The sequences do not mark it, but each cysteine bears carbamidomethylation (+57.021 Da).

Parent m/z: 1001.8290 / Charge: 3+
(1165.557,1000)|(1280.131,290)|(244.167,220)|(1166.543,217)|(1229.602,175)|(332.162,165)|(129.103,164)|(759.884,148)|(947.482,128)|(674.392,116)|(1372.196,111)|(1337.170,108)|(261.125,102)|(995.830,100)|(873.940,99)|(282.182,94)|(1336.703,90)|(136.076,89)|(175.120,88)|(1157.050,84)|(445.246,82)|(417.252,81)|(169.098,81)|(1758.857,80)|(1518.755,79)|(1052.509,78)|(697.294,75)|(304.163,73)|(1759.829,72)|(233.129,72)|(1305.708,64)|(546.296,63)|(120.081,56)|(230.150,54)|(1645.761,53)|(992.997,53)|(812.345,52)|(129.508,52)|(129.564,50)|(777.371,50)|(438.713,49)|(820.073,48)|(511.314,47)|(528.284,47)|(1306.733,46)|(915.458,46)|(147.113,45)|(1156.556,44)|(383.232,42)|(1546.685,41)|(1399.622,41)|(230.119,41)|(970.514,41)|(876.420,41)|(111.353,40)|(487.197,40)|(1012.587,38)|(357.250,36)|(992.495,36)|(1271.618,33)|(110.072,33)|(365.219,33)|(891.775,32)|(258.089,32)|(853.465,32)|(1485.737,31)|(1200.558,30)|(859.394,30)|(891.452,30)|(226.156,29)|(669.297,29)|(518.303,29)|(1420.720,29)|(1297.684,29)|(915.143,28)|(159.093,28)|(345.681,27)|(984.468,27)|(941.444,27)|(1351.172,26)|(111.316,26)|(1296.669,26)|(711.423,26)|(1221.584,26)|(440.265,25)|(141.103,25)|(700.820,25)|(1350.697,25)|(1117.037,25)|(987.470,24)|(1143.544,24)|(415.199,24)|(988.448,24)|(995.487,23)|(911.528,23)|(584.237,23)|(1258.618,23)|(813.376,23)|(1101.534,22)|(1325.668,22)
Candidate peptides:
1. YPALTKPENQDIDWTLLEGETREER (high, 99%)
Modifications: none; Chemical formula: C131H203N35O46; Calculated mass: 3002.4621 Da; Bond coverage: 15 of 24; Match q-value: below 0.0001; Protein: Plastin-3 (PLS3, P13797); Measured neutral mass: 3002.465 Da
Annotation:
m/z 136.076: imm(Y)
m/z 141.103: PA-CO internal
m/z 159.093: imm(W)
m/z 169.098: PA internal
m/z 175.120: y1
m/z 226.156: KP internal
m/z 230.150: TK internal
m/z 233.129: a2
m/z 261.125: b2
m/z 282.182: PAL internal
m/z 304.163: y2
m/z 332.162: b3
m/z 345.681: y5²⁺
m/z 383.232: PALT internal
m/z 415.199: y3-H2O
m/z 417.252: a4
m/z 438.713: y7²⁺
m/z 445.246: b4
m/z 518.303: a5
m/z 528.284: b5-H2O
m/z 546.296: b5
m/z 584.237: PENQD internal
m/z 674.392: b6
m/z 759.884: y12²⁺
m/z 859.394: y7-NH3
m/z 873.940: y14²⁺
m/z 876.420: y7
m/z 891.452: y22³⁺
m/z 947.482: y24³⁺
m/z 988.448: y8-NH3
m/z 995.487: y16²⁺
m/z 995.830: prec-H2O³⁺
m/z 1052.509: y17²⁺
m/z 1101.534: y9-NH3
m/z 1117.037: y18²⁺
m/z 1156.556: y19-H2O²⁺
m/z 1157.050: y19-NH3²⁺
m/z 1165.557: y19²⁺
m/z 1229.602: y20²⁺
m/z 1271.618: y21-NH3²⁺
m/z 1280.131: y21²⁺
m/z 1372.196: y23²⁺
m/z 1420.720: y24²⁺
m/z 1485.737: b13
m/z 1518.755: y12

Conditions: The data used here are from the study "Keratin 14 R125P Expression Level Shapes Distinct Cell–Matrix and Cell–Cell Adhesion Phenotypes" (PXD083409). Sample species: Homo sapiens. Recorded for this sample: material: integrin adhesion complexes from keratinocytes; time: 72 h culture; extract: DTBP-crosslinked integrin adhesion complex isolation, in-gel trypsin digestion. The protease used was trypsin. Instrument: Q Exactive HF.